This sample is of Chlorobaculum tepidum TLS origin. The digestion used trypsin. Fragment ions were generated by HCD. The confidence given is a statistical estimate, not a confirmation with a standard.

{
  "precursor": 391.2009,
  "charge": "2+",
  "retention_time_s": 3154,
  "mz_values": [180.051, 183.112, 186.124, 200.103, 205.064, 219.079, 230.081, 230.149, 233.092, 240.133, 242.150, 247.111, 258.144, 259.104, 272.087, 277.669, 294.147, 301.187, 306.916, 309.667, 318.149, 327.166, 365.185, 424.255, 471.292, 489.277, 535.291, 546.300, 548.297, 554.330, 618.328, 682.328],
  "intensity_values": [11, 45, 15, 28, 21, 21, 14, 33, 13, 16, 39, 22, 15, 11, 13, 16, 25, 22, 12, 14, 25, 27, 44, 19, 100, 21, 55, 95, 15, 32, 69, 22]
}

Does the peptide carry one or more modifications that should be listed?
Yes, it bears oxidation on M2 and oxidation on M6.

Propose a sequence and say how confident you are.
VM[+15.9949]GLAM[+15.9949]K (very strong)

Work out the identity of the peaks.
294.147 y2 +M[+15.9949]K, 365.185 y3 +A, 535.291 y5 +GL, 682.328 y6 +M[+15.9949], 247.111 b2 +VM[+15.9949], 230.149 y2-CH4SO, 301.187 y3-CH4SO, 471.292 y5-CH4SO, 618.328 y6-CH4SO, 183.112 b2-CH4SO, 240.133 b3-CH4SO, 424.255 b5-CH4SO

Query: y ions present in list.
y2, y3, y5 and y6.

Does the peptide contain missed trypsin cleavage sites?
The peptide contains none.

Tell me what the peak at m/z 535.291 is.
The annotation at m/z 535.291 is y5, which stands for the last 5 residues (GLAMK), charge 1+.

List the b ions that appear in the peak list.
b2.